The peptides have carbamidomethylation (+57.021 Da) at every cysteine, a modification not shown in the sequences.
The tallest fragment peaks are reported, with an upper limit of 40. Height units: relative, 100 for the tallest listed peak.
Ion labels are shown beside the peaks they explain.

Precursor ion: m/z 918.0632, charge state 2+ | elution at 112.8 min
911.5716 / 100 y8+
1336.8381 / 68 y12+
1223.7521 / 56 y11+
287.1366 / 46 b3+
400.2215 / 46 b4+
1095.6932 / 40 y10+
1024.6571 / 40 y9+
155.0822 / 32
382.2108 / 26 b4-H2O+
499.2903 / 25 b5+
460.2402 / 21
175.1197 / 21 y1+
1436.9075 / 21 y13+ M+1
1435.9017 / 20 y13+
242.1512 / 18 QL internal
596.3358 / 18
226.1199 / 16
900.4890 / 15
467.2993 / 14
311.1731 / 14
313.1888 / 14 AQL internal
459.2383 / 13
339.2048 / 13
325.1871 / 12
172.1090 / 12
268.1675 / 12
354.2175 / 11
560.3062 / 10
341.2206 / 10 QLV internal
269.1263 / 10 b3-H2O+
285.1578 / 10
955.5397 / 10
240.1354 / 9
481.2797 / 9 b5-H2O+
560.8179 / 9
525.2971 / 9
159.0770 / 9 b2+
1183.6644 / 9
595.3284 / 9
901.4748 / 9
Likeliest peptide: SAQLVIQALPSVLINIR
P(correct): 0.99
Modified residues: none
Chemical formula: C83H147N23O23
Theoretical neutral mass: 1834.1040 Da
Precursor mass error: +4.3 ppm
Share of listed intensity explained: 67%
Bonds covered: 9 of 16
Protein match: Basement membrane-specific heparan sulfate proteoglycan core protein (HSPG2, P98160)
Position in protein: 3478-3494
Measured neutral mass: 1834.112 Da
Termini: one end was not made by the enzyme

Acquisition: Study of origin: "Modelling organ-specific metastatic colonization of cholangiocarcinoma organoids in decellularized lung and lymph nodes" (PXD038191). Derived from Homo sapiens. Sample details: material: decellularized lung tissue. The proteins underwent trypsin digestion. MS/MS on Orbitrap Fusion Lumos, fragmentation by HCD.